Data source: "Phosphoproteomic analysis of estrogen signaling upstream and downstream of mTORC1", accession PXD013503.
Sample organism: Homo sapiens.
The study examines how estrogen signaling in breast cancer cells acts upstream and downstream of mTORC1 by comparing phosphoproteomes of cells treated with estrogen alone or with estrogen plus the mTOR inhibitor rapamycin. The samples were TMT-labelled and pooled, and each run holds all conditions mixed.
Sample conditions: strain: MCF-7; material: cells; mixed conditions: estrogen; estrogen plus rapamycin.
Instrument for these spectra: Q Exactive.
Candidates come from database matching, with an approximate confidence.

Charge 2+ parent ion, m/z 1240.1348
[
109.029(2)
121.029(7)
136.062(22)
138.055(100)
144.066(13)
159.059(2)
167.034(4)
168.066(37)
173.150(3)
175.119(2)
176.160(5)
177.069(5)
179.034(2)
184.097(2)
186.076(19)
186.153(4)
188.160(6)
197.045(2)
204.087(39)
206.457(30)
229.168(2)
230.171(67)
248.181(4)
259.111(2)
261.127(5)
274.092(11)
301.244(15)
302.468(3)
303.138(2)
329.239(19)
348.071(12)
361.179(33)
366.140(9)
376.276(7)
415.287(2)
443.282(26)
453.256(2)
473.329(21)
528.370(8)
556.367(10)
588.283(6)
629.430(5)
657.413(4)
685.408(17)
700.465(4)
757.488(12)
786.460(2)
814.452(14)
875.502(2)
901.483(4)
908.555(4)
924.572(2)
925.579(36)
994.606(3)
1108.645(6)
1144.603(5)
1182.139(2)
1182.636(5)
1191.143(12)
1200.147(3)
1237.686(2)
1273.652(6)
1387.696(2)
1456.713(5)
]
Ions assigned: intact tag 230.171; a1+ 301.244; b1+ 329.239; y1+ 376.276; a2+ 415.287; b2+ 443.282; PAGAR internal 453.256; y2+ 473.329; a3+ 528.370; b3+ 556.367; y3+ 629.430; a4+ 657.413; b4+ 685.408; y4+ 700.465; y5+ 757.488; a5+ 786.460; b5+ 814.452; b6+ 901.483; y7-NH3+ 908.555; y7+ 925.579; y8-H3PO4+ 994.606; y9-H3PO4+ 1108.645; b9+ 1144.603; parent-H3PO4++ 1191.143; y10-H3PO4+ 1237.686; b10+ 1273.652; b11+ 1387.696; b12-H3PO4+ 1456.713
Match: [TMT6plex]-VNLEESSGVENS[Phospho]PAGARPK[TMT6plex] (0.99)
Modifications: a TMT 6/10/11-plex tag on the N-terminus, phosphorylation on S12 and a TMT 6/10/11-plex tag on K19
Elemental formula: C96[13C]8H174N27[15N]2O38P
Precursor error: +1.2 ppm
Share of listed intensity explained: 44%
Bond coverage: 15 of 18
From protein: Sec1 family domain-containing protein 1 (SCFD1, Q8WVM8)
Position in protein: 292-310
Protein's organism: Homo sapiens
Order taken from the database: S7-V9, P13-A14